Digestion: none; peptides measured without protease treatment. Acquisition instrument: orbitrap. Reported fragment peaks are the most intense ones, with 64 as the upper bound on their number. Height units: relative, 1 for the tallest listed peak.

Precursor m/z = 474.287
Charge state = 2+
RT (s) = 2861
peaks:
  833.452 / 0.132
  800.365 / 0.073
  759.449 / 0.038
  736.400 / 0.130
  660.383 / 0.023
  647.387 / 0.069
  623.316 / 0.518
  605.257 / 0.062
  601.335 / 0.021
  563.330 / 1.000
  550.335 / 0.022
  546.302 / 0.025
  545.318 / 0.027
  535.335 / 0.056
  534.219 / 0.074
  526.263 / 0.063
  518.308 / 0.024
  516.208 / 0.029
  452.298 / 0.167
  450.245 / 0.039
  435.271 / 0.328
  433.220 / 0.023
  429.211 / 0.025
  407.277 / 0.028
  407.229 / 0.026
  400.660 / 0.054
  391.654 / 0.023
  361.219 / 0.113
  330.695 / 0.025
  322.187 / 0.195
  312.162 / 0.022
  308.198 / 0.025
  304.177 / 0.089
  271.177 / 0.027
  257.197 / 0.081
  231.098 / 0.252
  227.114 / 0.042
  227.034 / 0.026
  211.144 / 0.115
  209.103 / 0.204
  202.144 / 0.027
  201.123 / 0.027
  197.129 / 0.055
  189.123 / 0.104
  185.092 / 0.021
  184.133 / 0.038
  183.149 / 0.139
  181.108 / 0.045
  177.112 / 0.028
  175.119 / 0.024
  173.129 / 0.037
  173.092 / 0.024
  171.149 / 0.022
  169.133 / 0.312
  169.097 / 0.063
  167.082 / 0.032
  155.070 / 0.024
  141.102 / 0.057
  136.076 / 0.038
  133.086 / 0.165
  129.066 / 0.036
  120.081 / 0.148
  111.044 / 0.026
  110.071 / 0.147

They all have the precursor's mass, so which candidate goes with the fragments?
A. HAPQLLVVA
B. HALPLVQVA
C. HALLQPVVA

C, namely HALLQPVVA.

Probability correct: 99%
Fragment matches: immonium H 110.07, a2 181.11, y2 189.12, b2 209.10, b3-18 304.18, b3 322.19, b6^2 330.70, a4 407.28, b4 435.27, a5 535.34, b5-18 545.32, b5-17 546.30, b5 563.33, b6 660.38, b7 759.45